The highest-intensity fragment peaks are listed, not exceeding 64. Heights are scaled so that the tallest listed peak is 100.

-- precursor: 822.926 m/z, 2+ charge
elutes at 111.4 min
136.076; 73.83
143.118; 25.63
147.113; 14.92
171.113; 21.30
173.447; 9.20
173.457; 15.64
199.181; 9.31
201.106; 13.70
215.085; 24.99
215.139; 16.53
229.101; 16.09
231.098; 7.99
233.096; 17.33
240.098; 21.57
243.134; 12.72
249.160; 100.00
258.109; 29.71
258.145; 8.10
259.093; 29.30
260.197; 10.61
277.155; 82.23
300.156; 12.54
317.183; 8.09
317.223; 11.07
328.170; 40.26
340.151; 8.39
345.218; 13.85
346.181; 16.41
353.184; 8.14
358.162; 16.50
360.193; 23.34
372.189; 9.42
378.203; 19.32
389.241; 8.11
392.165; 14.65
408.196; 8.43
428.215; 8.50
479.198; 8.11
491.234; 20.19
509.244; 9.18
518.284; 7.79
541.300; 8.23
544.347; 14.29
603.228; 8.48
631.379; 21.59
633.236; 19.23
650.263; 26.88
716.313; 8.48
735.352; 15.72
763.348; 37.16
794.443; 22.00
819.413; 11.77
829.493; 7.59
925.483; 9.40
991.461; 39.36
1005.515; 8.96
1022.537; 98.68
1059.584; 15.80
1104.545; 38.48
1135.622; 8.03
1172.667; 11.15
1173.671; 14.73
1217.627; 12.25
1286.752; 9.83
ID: GIEQILGDATEEIEK
Probability: 0.90
Runners-up: none in contention
Chemical formula: C70H117N17O28; Cleavages seen: 9 of 14; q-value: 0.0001; From protein: tRNA 5-hydroxyuridine methyltransferase (trmR, D5RA80); Protein's organism: Fusobacterium nucleatum; Measured neutral mass: 1643.837 Da; Order not fixed by the main ion series: G1-I2, G7-D8, A9-E11, I13-E14
Peak labels:
  143.118 a2
  147.113 y1
  171.113 b2
  258.145 y2-H2O
  300.156 b3
  389.241 y3
  428.215 b4
  518.284 y4
  541.300 b5
  819.413 y7
  991.461 y9
  1104.545 y10
  1217.627 y11
Probably co-isolated: YLMTLPMYSGNILK [z=2] - y2 260.197, b2 277.155, b3 408.196, b4 509.244, y5 544.347, y6 631.379, y7 794.443, y8 925.483, y9 1022.537, y10 1135.622

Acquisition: Sample organism: Fusobacterium nucleatum subsp. nucleatum ATCC 23726. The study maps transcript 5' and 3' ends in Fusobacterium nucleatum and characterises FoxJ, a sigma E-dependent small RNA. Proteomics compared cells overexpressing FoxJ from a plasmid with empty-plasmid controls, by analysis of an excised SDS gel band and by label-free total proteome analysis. The sample: strain: ATCC 23726; material: cells; genome: NZ_CP028109.1. The peptides result from digestion with trypsin. Mass spectrometer: Orbitrap Fusion. Fragmentation method: HCD.